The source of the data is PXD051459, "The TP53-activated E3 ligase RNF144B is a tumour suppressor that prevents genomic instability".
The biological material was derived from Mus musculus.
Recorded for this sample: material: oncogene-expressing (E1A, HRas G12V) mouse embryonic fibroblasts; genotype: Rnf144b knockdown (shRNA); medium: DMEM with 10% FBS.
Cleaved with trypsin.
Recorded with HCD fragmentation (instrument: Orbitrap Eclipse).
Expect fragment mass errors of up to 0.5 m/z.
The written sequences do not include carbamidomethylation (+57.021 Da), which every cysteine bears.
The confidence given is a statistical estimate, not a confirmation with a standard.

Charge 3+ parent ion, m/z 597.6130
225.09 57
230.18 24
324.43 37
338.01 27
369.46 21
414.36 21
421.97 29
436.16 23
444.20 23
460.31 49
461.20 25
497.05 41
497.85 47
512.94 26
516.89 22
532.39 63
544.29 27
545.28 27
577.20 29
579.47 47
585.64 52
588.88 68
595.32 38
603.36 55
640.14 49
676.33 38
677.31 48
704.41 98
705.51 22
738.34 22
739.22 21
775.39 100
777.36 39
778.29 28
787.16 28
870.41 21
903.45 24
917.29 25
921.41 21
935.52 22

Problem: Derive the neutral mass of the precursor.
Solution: From (m/z − 1.00728) × 3 we get 1789.817 Da.

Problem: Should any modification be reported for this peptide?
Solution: No, nothing to report.

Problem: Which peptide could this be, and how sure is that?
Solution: SHPACSFTQATATQGAR
ID confidence: 99%

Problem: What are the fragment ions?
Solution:
y8: 775.39
y7: 704.41
y5: 532.39
b2: 225.09
y6: 603.36
b6: 640.14
b7: 787.16
b10^2+: 544.29
y9: 903.45
y7 M+1: 705.51
b8-18: 870.41

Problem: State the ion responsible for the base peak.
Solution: Ion: y8. m/z: 775.39. Corresponds to the last 8 residues (ATATQGAR), charge 1+.

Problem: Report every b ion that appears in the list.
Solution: b2, b6, b7 and b10.

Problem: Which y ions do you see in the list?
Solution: y5, y6, y7, y8 and y9.

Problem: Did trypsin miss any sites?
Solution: Zero missed sites.